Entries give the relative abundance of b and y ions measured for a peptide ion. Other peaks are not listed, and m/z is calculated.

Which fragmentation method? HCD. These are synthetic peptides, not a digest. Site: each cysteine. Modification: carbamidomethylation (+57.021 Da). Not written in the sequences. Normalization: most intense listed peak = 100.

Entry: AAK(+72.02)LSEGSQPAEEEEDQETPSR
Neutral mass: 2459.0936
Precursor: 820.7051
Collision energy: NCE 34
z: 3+
m/z|I [%]|annotation
175.12|63.1|y1
343.20|95.9|b3
359.20|100.0|y3
456.28|21.2|b4
460.25|48.1|y4
589.29|20.3|y5
717.35|33.2|y6
758.82|22.9|y13^2+
832.38|39.8|y7
961.42|45.3|y8
1090.46|32.5|y9
1219.51|46.7|y10
1348.55|27.9|y11
1419.59|26.3|y12
1516.64|43.6|y13

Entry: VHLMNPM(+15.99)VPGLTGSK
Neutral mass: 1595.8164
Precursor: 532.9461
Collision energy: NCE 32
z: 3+
m/z|I [%]|annotation
147.11|47.4|y1
234.14|13.3|y2
237.13|14.8|b2
241.13|1.4|b4^2+
253.15|0.8|y5^2+
291.17|6.2|y3
330.19|38.5|y7^2+
346.68|21.8|b6^2+
350.22|13.6|b3
392.21|17.3|y4
420.20|7.0|b7^2+
481.26|6.3|b4
501.77|11.5|y10^2+
546.77|1.0|b10^2+
562.32|18.8|y6
595.30|74.0|b5
659.37|100.0|y7
692.35|1.3|b6
749.38|2.0|y14^2+
758.44|11.3|y8
839.39|15.3|b7
905.48|0.9|y9
938.46|9.5|b8

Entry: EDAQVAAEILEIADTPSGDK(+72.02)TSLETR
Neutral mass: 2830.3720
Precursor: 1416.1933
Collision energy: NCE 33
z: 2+
m/z|I [%]|annotation
175.12|12.5|y1
245.08|13.4|b2
276.17|44.5|y2
316.11|15.4|b3
405.21|15.9|y3
444.17|33.0|b4
518.29|7.7|y4
543.24|25.2|b5
605.33|15.4|y5
614.28|24.1|b6
685.32|23.9|b7
706.37|11.6|y6
814.36|30.0|b8
906.49|52.5|y7
927.44|25.2|b9
1040.53|9.7|b10
1078.54|7.9|y9
1262.62|100.0|y11
1363.67|73.5|y12
1478.70|28.9|y13
1549.73|50.1|y14
1662.82|23.9|y15
1791.86|11.6|y16

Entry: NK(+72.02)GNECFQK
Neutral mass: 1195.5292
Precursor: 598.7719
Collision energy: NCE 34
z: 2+
m/z|I [%]|annotation
147.11|42.3|y1
275.17|29.8|y2
308.14|1.2|b5^2+
315.17|100.0|b2
372.19|14.4|b3
422.24|34.3|y3
486.23|3.5|b4
582.27|1.9|y4
615.27|4.0|b5
882.38|32.1|y7
922.37|17.4|b7

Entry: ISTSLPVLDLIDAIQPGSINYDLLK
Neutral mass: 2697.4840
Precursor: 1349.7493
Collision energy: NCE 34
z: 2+
m/z|I [%]|annotation
147.11|3.0|y1
201.12|12.5|b2
260.20|4.4|y2
302.17|2.4|b3
373.28|5.8|y3
389.20|10.9|b4
488.31|8.6|y4
502.29|4.6|b5
599.34|0.7|b6
651.37|4.1|y5
698.41|2.4|b7
765.41|21.1|y6
811.49|1.2|b8
878.50|5.9|y7
926.52|3.2|b9
965.53|6.4|y8
1022.55|6.6|y9
1039.60|1.7|b10
1099.11|0.3|y20^2+
1119.60|100.0|y10
1152.69|0.3|b11
1247.66|8.4|y11
1249.69|1.6|y23^2+
1267.71|0.7|b12
1338.75|0.6|b13
1360.75|8.7|y12
1431.78|10.9|y13
1546.81|12.1|y14
1659.90|5.0|y15
1772.98|2.6|y16
1888.01|2.3|y17

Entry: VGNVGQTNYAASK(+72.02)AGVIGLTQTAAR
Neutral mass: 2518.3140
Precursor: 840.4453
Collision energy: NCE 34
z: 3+
m/z|I [%]|annotation
136.07|16.8|imm Y
157.10|5.9|b2
175.12|35.2|y1
246.16|26.6|y2
271.14|8.9|b3
317.19|3.5|y3
370.21|4.3|b4
418.24|10.2|y4
546.30|12.0|y5
555.29|3.2|b6
647.35|25.7|y6
745.87|3.0|b15^2+
760.43|19.7|y7
770.38|6.0|b8
817.45|100.0|y8
930.54|57.2|y9
933.44|5.5|b9
1004.48|4.5|b10
1029.61|7.0|y10
1075.52|14.5|b11
1086.63|38.5|y11
1157.66|18.6|y12
1162.55|15.9|b12
1490.72|3.6|b15

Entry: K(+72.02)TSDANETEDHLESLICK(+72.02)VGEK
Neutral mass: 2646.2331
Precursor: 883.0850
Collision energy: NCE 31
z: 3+
m/z|I [%]|annotation
147.11|100.0|y1
288.14|15.1|b5^2+
302.17|54.1|b2
333.18|32.3|y3
389.20|7.9|b3
432.25|17.8|y4
575.27|14.8|b5
617.82|2.0|y10^2+
650.77|1.1|b11^2+
792.39|8.5|y6
818.35|9.6|b7
864.93|6.3|y14^2+
905.48|2.0|y7
928.43|3.3|b16^2+
1048.44|3.5|b9
1108.50|5.6|b18^2+
1130.03|2.6|y19^2+

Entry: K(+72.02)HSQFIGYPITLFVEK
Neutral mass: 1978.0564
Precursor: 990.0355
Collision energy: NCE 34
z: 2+
m/z|I [%]|annotation
147.11|8.2|y1
276.16|12.2|y2
338.18|100.0|b2
375.22|12.3|y3
425.21|13.0|b3
517.26|4.6|b8^2+
522.29|19.0|y4
553.27|10.4|b4
565.79|3.2|b9^2+
635.38|8.0|y5
672.85|2.9|b11^2+
700.34|17.0|b5
736.42|12.5|y6
813.43|13.3|b6
849.51|1.1|y7
870.45|11.0|b7
889.98|1.9|y15^2+
946.56|22.3|y8
1033.51|43.5|b8
1109.62|4.7|y9
1130.56|1.1|b9
1166.65|14.1|y10
1243.65|4.1|b10
1279.73|6.1|y11
1344.69|2.6|b11
1426.80|4.9|y12
1457.78|1.8|b12
1554.86|2.5|y13
1604.85|1.1|b13
1641.89|6.2|y14
1703.92|0.8|b14

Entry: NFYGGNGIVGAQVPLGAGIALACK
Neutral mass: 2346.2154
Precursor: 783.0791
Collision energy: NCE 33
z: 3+
m/z|I [%]|annotation
147.11|4.7|y1
262.12|13.0|b2
307.14|11.6|y2
378.18|11.4|y3
425.18|8.6|b3
482.20|0.6|b4
491.26|10.6|y4
535.80|20.4|y11^2+
539.22|1.1|b5
562.30|16.2|y5
585.34|0.8|y12^2+
653.27|1.5|b6
675.39|3.4|y6
710.29|7.2|b7
732.41|15.8|y7
803.44|7.5|y8
823.37|9.6|b8
860.47|44.5|y9
922.44|6.5|b9
973.55|14.1|y10
979.46|5.4|b10
1050.50|3.9|b11
1070.60|100.0|y11
1169.67|6.5|y12
1178.56|5.4|b12
1277.63|4.1|b13
1297.73|1.0|y13
1425.79|2.7|y15
1524.86|1.2|y16

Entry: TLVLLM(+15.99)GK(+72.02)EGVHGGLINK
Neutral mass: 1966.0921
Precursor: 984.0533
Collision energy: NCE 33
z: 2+
m/z|I [%]|annotation
147.11|13.4|y1
215.14|100.0|b2
261.16|22.2|y2
314.21|89.6|b3
374.24|10.3|y3
427.29|31.4|b4
601.37|25.5|y6
714.37|8.2|y13^2+
738.43|37.4|y7
770.91|6.8|y14^2+
894.52|18.8|y9
1023.56|18.1|y10
1223.67|7.4|y11
1280.70|42.5|y12
1427.73|12.9|y13
1540.82|10.3|y14
1653.90|6.9|y15

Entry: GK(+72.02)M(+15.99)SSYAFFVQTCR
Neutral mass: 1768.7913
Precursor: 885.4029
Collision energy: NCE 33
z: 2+
m/z|I [%]|annotation
175.12|27.3|y1
258.14|100.0|b2
405.18|29.8|b3
492.21|4.6|b4
579.24|2.5|b5
742.31|2.6|b6

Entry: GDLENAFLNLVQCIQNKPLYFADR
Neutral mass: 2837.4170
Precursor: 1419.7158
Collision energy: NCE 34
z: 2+
m/z|I [%]|annotation
175.12|56.9|y1
286.14|12.0|b3
361.18|12.6|y3
508.25|17.5|y4
671.31|13.6|y5
860.41|15.3|b8
881.45|100.0|y7
1123.59|22.4|y9
1251.65|15.6|y10
1524.76|20.8|y12
1652.82|24.4|y13
1751.89|17.0|y14